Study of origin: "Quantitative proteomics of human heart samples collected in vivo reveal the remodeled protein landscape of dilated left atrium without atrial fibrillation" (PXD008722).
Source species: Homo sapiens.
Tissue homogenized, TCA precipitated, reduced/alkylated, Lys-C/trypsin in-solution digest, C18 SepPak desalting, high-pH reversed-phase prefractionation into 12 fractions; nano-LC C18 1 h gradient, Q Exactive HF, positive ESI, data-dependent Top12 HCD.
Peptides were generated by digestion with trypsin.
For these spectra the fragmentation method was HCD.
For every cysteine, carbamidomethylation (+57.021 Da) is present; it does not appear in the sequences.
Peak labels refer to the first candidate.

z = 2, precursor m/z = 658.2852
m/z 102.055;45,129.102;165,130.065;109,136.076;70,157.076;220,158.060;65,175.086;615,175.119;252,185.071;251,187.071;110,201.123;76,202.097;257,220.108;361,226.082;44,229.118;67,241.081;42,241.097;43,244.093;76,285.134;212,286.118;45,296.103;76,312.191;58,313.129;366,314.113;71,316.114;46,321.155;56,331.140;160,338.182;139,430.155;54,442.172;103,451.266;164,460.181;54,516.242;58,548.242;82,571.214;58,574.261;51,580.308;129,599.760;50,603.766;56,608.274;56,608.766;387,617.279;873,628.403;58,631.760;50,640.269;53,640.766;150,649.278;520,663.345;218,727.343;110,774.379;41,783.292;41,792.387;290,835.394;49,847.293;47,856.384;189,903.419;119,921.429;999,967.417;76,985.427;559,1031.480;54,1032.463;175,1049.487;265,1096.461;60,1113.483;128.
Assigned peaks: imm(E) 102.055, imm(Y) 136.076, a1 175.086, y1 175.119, b2-H2O 313.129, b2-NH3 314.113, y2-NH3 321.155, b2 331.140, y2 338.182, b3-H2O 442.172, y3 451.266, b3 460.181, y8-H2O²⁺ 548.242, b4-H2O 571.214, y4 580.308, prec-H2O²⁺ 649.278, y5-CH4SO 663.345, y5 727.343, y6-CH4SO 792.387, b6-H2O 847.293, y6 856.384, y7-CH4SO 921.429, y7-H2O 967.417, y7 985.427, y8-CH4SO 1049.487, y8-NH3 1096.461, y8 1113.483
Sequence: W(+15.99)QEEM(+15.99)ELYR
Match probability: 0.90
Intensity explained: 55%
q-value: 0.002
Taxon: Homo sapiens
Measured neutral mass: 1314.556 Da